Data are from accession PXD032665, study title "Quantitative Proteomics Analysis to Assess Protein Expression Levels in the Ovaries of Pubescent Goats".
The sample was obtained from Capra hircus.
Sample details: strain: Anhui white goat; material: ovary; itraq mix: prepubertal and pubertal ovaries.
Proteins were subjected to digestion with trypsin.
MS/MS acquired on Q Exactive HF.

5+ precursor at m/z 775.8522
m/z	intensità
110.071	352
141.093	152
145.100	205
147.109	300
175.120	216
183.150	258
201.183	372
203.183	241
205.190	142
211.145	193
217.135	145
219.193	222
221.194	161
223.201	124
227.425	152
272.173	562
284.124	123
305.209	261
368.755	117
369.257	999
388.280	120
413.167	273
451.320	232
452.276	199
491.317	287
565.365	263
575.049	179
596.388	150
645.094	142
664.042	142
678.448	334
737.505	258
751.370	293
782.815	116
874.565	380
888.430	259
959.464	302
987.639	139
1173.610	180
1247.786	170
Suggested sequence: (+304.21)-K(+304.21)PFPLVK(+304.21)PLPGEEPLFTIAHTQEAFR 90%
Elemental formula: C162[13C]21H288N43[15N]3O45 | Calculated monoisotopic mass: 3874.2277 Da | Share of listed intensity explained: 44% | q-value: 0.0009 | Species: Capra hircus | Precursor neutral mass: 3874.225 Da | Stretches of unproven order: P2-F3, P4-L5, V6-K7, P8-L9, P10-F16, T17-I18, T21-F25
Assignments: 175.120 [y1], 751.370 [y6], 888.430 [y7], 959.464 [y8], 1173.610 [y10], 737.505 [b1], 369.257 [b1++], 491.317 [b3++], 596.388 [b5++], 575.049 [b7+++], 645.094 [b9+++], 284.124 [internal PGE], 413.167 [internal PGEE], 110.071 [imm(H)], 305.209 [whole tag]